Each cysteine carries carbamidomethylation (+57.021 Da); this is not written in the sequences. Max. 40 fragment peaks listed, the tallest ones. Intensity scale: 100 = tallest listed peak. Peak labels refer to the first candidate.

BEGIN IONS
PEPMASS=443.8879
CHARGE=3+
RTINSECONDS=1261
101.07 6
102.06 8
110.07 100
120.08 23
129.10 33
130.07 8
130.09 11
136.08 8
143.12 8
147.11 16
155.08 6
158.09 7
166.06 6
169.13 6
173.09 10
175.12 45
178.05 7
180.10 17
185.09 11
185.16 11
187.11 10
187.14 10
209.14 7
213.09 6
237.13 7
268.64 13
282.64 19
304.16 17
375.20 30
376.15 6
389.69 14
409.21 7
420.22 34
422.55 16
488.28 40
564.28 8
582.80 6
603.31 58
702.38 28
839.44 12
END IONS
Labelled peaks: 175.12: y1, 304.16: y2, 375.20: y3, 488.28: y4, 603.31: y5, 702.38: y6, 839.44: y7, 420.22: y7++, 158.09: y1-NH3, 582.80: y10-H2O++, 213.09: b2-CH4SO, 564.28: b5-CH4SO, 422.55: prec-CH4SO+++, 209.14: internal HV-CO, 237.13: internal HV, 102.06: imm E, 110.07: imm H
Candidates, best first:
1. M(ox)ETIHVDLAER, confident, 99%
Mods: oxidation on M1; Chemical formula: C55H92N16O20S; Mass error: +1.8 ppm; Bonds covered: 7 of 10; Species: Aliivibrio salmonicida; Precursor neutral mass: 1328.642 Da

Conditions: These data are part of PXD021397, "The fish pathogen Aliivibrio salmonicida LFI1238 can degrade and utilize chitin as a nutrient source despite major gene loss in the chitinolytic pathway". Sample species: Aliivibrio salmonicida LFI1238. Sample details: strain: LFI1238; medium: minimal medium with 1% beta-chitin as sole carbon source; time: mid-exponential phase. Proteins were subjected to digestion with trypsin. Instrument = Q Exactive; fragmentation = HCD.